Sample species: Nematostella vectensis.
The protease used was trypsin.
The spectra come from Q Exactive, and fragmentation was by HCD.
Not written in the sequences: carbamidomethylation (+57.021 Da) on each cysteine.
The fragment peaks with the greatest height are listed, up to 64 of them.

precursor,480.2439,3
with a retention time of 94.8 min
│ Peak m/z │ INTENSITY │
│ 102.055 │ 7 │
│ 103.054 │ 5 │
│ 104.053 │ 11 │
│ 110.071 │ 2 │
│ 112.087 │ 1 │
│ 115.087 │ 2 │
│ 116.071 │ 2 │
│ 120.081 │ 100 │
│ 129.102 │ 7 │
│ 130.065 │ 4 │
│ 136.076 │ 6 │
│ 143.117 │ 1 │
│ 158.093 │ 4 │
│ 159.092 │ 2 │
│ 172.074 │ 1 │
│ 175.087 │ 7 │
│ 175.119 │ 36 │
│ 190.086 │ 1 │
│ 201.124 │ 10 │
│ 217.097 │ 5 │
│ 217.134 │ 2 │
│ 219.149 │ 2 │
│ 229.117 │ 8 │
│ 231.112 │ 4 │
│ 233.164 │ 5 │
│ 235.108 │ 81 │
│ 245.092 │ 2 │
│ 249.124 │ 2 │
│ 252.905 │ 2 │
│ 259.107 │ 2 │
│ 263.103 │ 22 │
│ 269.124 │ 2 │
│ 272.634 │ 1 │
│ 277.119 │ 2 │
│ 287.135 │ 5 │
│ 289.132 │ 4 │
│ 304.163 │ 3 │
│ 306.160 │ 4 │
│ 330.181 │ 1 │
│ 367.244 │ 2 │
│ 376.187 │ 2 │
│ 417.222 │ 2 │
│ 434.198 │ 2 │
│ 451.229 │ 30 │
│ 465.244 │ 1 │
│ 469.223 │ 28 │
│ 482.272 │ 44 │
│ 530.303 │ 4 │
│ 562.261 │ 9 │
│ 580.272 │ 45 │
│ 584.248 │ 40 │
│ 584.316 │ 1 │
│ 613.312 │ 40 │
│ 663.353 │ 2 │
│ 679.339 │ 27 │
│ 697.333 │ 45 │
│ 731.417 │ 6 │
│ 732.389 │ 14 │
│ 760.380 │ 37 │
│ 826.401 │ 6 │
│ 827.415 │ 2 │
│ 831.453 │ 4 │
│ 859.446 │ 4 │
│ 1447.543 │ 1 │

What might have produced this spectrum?
RPIDMFVEFER (firm)

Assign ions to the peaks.
102.055: immonium E, 104.053: immonium M, 112.087: immonium R-NH3, 120.081: immonium F, 158.093: y1-NH3, 175.119: y1, 201.124: internal ID-CO, 229.117: internal ID, 249.124: internal EF-CO, 259.107: internal EF-H2O, 277.119: internal EF, 287.135: y2-NH3, 304.163: y2, 367.244: b3, 376.187: internal FVE, 434.198: y3-NH3, 451.229: y3, 465.244: b4-NH3, 482.272: b4, 562.261: y4-H2O, 580.272: y4, 613.312: b5, 679.339: y5, 732.389: a6, 760.380: b6, 826.401: y6, 831.453: a7, 859.446: b7

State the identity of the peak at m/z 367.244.
mz=367.244; ion=b3; description=the first 3 residues (RPI), charge 1+

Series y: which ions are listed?
y1, y2, y3, y4, y5 and y6.